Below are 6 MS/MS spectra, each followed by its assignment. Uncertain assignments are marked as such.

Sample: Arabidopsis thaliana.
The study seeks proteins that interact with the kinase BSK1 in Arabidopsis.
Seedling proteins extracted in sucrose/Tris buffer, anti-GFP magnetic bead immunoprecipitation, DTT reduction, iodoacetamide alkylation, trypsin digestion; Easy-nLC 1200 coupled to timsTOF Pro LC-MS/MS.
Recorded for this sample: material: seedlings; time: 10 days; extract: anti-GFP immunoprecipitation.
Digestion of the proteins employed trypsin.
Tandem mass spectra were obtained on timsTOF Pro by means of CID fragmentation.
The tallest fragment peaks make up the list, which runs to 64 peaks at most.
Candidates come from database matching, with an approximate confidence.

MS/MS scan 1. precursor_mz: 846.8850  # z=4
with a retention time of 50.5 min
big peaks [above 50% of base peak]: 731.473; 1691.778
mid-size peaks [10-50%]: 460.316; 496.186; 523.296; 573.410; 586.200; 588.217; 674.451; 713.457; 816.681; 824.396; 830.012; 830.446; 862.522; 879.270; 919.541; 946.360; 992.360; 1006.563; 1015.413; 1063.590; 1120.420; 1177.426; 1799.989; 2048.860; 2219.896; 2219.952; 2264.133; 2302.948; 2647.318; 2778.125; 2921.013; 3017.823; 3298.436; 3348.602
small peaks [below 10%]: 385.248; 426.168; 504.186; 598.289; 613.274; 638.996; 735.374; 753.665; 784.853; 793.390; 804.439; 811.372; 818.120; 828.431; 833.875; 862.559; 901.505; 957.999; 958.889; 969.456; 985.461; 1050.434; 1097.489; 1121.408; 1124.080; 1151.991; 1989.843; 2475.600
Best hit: EAENC[Carbamidomethyl]DC[Carbamidomethyl]LQGFQVC[Carbamidomethyl]HSLGGGTGSGMGTLLISK selected as M+1
Confidence: fairly high, 90%
Share of listed intensity explained: 55% | Precursor neutral mass: 3383.511 Da (M+1 peak)
Interpreted peaks: y7 731.473, y9 919.541, y8 862.522, y11 1063.590, y23 2264.133, b20 2219.896, b10 1177.426, y5 573.410, b5-H2O 586.200, y7-H2O 713.457, y4 460.316, b7 879.270, y11-H2O^2 523.296, b17 2048.860, y6 674.451, y26-H2O 2647.318, b8 992.360, b9 1120.420, y10 1006.563, b21-H2O 2302.948, internal-GTLL 385.248, y18-NH3^2 828.431, b21-H2O^2 1151.991, b4-H2O 426.168, y20-NH3^2 957.999, y9-H2O 901.505, y23-NH3^2 1124.080

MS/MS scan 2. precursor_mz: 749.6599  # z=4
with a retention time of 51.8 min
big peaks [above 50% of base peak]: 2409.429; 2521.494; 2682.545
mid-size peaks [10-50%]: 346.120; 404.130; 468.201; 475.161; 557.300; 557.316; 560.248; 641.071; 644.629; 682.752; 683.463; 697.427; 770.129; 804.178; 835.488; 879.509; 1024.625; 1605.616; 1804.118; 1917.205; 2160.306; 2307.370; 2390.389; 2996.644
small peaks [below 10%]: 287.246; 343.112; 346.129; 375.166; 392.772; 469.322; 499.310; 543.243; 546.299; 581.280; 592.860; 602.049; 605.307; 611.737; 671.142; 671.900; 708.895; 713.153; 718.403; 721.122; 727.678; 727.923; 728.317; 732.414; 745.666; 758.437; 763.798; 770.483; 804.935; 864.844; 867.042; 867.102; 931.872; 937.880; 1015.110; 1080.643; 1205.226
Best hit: AGGEC[Carbamidomethyl]LTFDQLALRAPLGQNTVLLRGPK
Confidence: fairly high, 90%
Mass error: +1.1 ppm | Share of listed intensity explained: 37% | Precursor neutral mass: 2994.610 Da
Interpreted peaks: y23 2521.494, y20 2160.306, y17 1804.118, y21 2307.370, y22-H2O 2390.389, y6 683.463, y18 1917.205, b5 475.161, internal-GGEC[Carbamidomethyl] 404.130, y16^2 867.042, y20^2 1080.643, y17^3 602.049, y9^2 499.310

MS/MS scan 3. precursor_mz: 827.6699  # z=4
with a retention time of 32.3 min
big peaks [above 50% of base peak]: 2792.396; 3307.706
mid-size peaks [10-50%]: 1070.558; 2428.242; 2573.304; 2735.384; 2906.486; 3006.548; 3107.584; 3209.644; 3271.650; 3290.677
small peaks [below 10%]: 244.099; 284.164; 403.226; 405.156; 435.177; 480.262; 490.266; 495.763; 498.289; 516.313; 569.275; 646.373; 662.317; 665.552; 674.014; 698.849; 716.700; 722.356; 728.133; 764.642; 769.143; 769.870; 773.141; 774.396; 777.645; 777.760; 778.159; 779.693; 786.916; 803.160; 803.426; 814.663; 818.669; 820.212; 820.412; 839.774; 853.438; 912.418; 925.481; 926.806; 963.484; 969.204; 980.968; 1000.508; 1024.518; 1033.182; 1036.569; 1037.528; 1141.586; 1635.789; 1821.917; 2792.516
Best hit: VTTTIGYGSPNKANSYSVHGAALGEKEVEATR
Confidence: low, 60%
Alternative assignments: another sequence or form (low, 40%)
Precursor neutral mass: 3306.650 Da
Interpreted peaks: y27 2792.396, p 3307.706, y30 3107.584, y26 2735.384, y29 3006.548, y23 2428.242, b5 516.313, b3-H2O 284.164, b4 403.226

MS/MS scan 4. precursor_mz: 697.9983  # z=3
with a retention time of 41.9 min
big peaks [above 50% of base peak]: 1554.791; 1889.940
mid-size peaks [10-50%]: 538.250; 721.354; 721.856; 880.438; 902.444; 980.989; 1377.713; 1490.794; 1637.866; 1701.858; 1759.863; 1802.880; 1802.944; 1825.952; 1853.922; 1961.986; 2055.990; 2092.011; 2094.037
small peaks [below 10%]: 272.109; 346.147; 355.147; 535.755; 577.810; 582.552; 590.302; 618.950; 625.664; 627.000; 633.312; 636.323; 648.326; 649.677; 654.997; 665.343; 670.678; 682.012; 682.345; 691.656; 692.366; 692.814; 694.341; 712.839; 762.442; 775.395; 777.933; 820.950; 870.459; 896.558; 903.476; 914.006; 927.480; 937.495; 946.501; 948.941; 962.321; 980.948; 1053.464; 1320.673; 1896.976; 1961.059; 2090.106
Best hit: MASTFIGNSTSIQEM[Oxidation]FRR
Confidence: fairly high, 90%
Mass error: -7.0 ppm | Share of listed intensity explained: 47% | Precursor neutral mass: 2090.973 Da
Interpreted peaks: y16 1889.940, y13 1554.791, y14 1701.858, p 2092.011, y12^2 13C 721.856, y12^2 721.354, y13-CH4SO 1490.794, y17^2 980.989, y14-CH4SO 1637.866, y11-CH4SO 1320.673, y17-CH4SO 1896.976, y12-NH3^2 712.839, b6-H2O 633.312, b3-H2O 272.109

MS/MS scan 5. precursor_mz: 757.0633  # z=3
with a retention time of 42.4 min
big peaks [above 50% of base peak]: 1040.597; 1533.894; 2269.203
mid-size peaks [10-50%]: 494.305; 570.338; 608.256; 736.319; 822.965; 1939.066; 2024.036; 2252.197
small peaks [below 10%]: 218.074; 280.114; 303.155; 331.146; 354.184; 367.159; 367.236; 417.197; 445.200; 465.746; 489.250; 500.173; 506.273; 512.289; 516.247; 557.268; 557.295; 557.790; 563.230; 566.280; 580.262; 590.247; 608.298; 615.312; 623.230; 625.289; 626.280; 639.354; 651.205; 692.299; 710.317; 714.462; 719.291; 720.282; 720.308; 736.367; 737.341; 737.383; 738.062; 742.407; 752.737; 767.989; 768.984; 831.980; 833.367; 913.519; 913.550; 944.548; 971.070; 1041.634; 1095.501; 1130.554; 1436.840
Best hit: C[Carbamidomethyl]GINYQPPTVVPGGDLAKVQR
Confidence: fairly high, 90%
Mass error: -0.2 ppm | Share of listed intensity explained: 68% | Precursor neutral mass: 2268.168 Da
Interpreted peaks: y15 1533.894, p 2269.203, y10 1040.597, b6 736.319, y18 1939.066, y11^2 570.338, b5 608.256, internal-PPTVV 494.305, y16-NH3^2 822.965, y14 1436.840, b3 331.146, b6-NH3 719.291, a3 303.155, a5 580.262, b10 1130.554, b5-H2O 590.247, b7 833.367, y10-NH3^2 512.289

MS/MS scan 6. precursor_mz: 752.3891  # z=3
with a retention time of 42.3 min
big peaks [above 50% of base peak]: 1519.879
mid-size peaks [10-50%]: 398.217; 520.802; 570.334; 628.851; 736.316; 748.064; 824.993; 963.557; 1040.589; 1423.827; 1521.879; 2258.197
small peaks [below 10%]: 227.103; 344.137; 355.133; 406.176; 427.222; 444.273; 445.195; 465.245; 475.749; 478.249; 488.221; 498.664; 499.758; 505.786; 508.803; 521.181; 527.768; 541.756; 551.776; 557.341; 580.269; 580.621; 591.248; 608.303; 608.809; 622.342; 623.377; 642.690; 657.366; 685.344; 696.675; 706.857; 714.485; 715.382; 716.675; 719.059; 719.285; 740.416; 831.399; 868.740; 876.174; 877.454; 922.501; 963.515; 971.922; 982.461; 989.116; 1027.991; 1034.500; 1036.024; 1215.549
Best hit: C[Carbamidomethyl]GINYQPPSVVPGGDLAKVQR
Confidence: low, 60%
Alternative assignments: another sequence or form (low, 40%)
Precursor neutral mass: 2254.145 Da
Interpreted peaks: y15 1519.879, b6 736.316, y10 1040.589, y10^2 520.802, y11^2 570.334, b6-NH3 719.285, b4 445.195, internal-NYQ 406.176